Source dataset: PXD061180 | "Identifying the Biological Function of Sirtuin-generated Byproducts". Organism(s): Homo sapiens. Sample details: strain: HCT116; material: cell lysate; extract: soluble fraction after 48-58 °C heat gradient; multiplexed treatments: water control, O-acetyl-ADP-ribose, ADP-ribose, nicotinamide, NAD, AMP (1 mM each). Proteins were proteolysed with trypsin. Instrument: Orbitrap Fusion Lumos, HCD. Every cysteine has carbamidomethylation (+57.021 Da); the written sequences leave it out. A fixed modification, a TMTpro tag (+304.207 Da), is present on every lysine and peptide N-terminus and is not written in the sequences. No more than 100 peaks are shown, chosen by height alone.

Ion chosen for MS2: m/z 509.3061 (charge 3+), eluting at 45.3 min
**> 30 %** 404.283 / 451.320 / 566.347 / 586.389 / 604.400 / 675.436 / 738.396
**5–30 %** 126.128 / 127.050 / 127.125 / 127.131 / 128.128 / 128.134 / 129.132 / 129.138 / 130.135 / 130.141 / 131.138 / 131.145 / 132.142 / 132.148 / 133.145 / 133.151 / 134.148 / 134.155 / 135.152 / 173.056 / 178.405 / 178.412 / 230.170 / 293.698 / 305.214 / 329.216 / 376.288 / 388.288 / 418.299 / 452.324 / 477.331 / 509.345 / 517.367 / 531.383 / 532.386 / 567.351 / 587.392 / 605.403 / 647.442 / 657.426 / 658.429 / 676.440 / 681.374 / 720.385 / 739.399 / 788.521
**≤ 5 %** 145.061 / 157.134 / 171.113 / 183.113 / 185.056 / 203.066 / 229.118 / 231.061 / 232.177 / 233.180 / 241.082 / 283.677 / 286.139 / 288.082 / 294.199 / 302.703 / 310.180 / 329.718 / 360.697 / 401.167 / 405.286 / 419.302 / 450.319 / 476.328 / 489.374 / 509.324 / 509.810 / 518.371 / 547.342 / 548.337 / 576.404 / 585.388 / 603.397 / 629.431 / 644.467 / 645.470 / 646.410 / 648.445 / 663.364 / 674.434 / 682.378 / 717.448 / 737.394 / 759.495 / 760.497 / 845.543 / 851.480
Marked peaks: 126.128 -> tag reporter, 127.125 -> tag reporter, 127.131 -> tag reporter, 128.128 -> tag reporter, 128.134 -> tag reporter, 129.132 -> tag reporter, 129.138 -> tag reporter, 130.135 -> tag reporter, 130.141 -> tag reporter, 131.138 -> tag reporter, 131.145 -> tag reporter, 132.142 -> tag reporter, 132.148 -> tag reporter, 133.145 -> tag reporter, 133.151 -> tag reporter, 134.148 -> tag reporter, 134.155 -> tag reporter, 135.152 -> tag reporter, 145.061 -> internal-GD-CO, 171.113 -> internal-LG, 173.056 -> internal-GD, 203.066 -> internal-DD-CO, 231.061 -> internal-DD, 283.677 -> y(2)^2, 286.139 -> internal-LGD, 288.082 -> internal-GDD, 305.214 -> whole tag, 360.697 -> y(4)-H2O^2, 376.288 -> a(1), 401.167 -> internal-LGDD, 404.283 -> b(1), 405.286 -> b(1) M+1, 451.320 -> y(1), 452.324 -> y(1) M+1, 489.374 -> a(2), 517.367 -> b(2), 518.371 -> b(2) M+1, 548.337 -> y(2)-H2O, 566.347 -> y(2), 567.351 -> y(2) M+1, 576.404 -> a(3), 586.389 -> b(3)-H2O, 587.392 -> b(3)-H2O M+1, 604.400 -> b(3), 605.403 -> b(3) M+1, 647.442 -> a(4), 648.445 -> a(4) M+1, 657.426 -> b(4)-H2O, 658.429 -> b(4)-H2O M+1, 663.364 -> y(3)-H2O, 675.436 -> b(4), 676.440 -> b(4) M+1, 681.374 -> y(3), 682.378 -> y(3) M+1, 720.385 -> y(4)-H2O, 738.396 -> y(4), 739.399 -> y(4) M+1, 788.521 -> b(5), 845.543 -> b(6), 851.480 -> y(5)
Call: VISALGDDK (99%)
Mods: only the fixed ones; Molecular formula: C55[13C]14H118N12[15N]4O21; Theoretical neutral mass: 1524.9009 Da; Matched intensity: 82%; Backbone bonds with an ion: 8 of 8; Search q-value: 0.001; Observed mass: 1524.896 Da; Peptide ends: one end was not made by the enzyme